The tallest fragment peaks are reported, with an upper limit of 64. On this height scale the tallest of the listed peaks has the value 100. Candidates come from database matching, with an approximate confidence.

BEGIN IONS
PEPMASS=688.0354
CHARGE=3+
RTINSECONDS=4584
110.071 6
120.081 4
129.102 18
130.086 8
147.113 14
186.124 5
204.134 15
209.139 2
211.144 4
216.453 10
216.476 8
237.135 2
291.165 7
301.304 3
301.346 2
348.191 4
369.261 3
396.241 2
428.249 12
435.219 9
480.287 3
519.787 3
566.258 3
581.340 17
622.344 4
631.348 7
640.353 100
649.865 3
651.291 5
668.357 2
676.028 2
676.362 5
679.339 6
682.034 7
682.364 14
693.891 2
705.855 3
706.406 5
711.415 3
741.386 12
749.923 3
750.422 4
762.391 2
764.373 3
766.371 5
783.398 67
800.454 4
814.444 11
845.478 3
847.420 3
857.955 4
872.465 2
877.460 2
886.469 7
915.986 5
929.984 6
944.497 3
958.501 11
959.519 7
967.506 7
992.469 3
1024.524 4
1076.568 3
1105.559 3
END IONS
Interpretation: RLVPDSDVRFLLSESGSGK
Assignment confidence: 0.99
Modifications: none
Formula: C89H148N26O30
Error: -0.5 ppm
Matched intensity: 76%
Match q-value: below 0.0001
Fragment matches: 120.081 -> imm F, 129.102 -> y1-H2O, 130.086 -> y1-NH3, 147.113 -> y1, 186.124 -> y2-H2O, 204.134 -> y2, 291.165 -> y3, 348.191 -> y4, 369.261 -> b3, 435.219 -> y5, 519.787 -> b9^2+, 581.340 -> b5, 631.348 -> y12-H2O^2+, 640.353 -> y12^2+, 649.865 -> b11^2+, 651.291 -> y7, 682.034 -> precursor-H2O^3+, 682.364 -> precursor-NH3^3+, 706.406 -> b12^2+, 741.386 -> y14^2+, 749.923 -> b13^2+, 750.422 -> b13^2+ 13C, 764.373 -> y8, 766.371 -> b7-NH3, 783.398 -> b7, 814.444 -> b14^2+, 847.420 -> y16^2+, 857.955 -> b15^2+, 877.460 -> y9, 886.469 -> b16^2+, 929.984 -> b17^2+, 944.497 -> y18-H2O^2+, 958.501 -> b18^2+, 1024.524 -> y10
Further peaks fit a co-eluting peptide: LEGHELPSELPAHLLPPSK (3+, m/z 688.71): 428.249 -> y4, 566.258 -> b5, 679.339 -> b6, 992.469 -> b9

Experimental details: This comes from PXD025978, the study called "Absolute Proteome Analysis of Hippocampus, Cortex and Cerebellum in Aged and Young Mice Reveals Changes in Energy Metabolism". Taxon: Mus musculus. The sample: strain: C57BL/10J; extract: SDS lysate, MED FASP LysC and trypsin digest. Peptides were generated by digestion with trypsin. The measurements used Q Exactive HF as the mass spectrometer and HCD for fragmentation.